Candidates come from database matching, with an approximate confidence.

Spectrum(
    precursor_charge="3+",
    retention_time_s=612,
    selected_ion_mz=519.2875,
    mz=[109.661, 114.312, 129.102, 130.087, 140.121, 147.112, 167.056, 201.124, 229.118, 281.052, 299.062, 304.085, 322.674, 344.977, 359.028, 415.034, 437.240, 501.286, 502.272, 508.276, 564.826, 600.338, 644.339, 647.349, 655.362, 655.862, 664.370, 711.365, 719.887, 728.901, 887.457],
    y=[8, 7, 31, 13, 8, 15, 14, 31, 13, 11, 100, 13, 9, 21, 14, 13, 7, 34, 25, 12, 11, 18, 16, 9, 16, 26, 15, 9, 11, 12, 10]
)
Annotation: 201.124 a2; 129.102 y1-H2O; 655.862 y12-NH3²⁺; 600.338 y11²⁺; 655.362 y12-H2O²⁺; 644.339 y6; 147.112 y1; 664.370 y12²⁺; 229.118 b2; 130.087 y1-NH3; 728.901 y13²⁺; 508.276 y9²⁺; 719.887 y13-H2O²⁺; 564.826 y10²⁺; 887.457 y8; 322.674 y6²⁺
Peptide: VEQAIKDKPQTGNK (confidence 99%)
Modified residues: none; Theoretical neutral mass: 1554.8366 Da; Intensity explained: 47%; Backbone bonds with an ion: 8 of 13; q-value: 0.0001; Precursor neutral mass: 1554.841 Da; Residues whose order the peaks leave open: D7-K8, P9-N13

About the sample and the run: Taxonomy: Maribacter sp. MAR_2009_72. Sample details: strain: MAR_2009_72 (DSM 29384); material: cells; medium: HaHa_100V with 0.3 g/L casamino acids; treatment: galactose; dose: 2 g/L; time: harvest at OD600 0.25. The proteins had been digested by trypsin. The measurements used Q Exactive HF as the mass spectrometer and HCD for fragmentation.